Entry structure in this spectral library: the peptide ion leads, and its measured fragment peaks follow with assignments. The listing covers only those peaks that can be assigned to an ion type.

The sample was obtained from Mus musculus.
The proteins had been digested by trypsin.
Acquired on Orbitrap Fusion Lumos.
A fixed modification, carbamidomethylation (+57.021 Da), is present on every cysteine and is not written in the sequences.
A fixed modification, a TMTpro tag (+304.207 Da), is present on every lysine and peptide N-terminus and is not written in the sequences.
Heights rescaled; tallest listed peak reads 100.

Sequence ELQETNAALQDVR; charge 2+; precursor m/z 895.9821
274.187,100 y2
175.119,76 y1
434.257,29 b1
305.214,22 cleaved tag
630.356,19 y5
158.092,15 y1-NH3
547.341,15 b2
1357.704,15 y12
987.520,14 y9
804.443,12 b4
675.399,11 b3
406.262,10 a1
1161.605,10 b8
257.160,10 y2-NH3
613.329,9 y5-NH3
886.473,8 y8
287.135,8 int. TNA
1244.619,7 y11
357.177,7 int. LQD
772.430,7 y7
1116.568,7 y10
1090.568,7 b7
1019.532,6 b6
Assignment confidence: 99%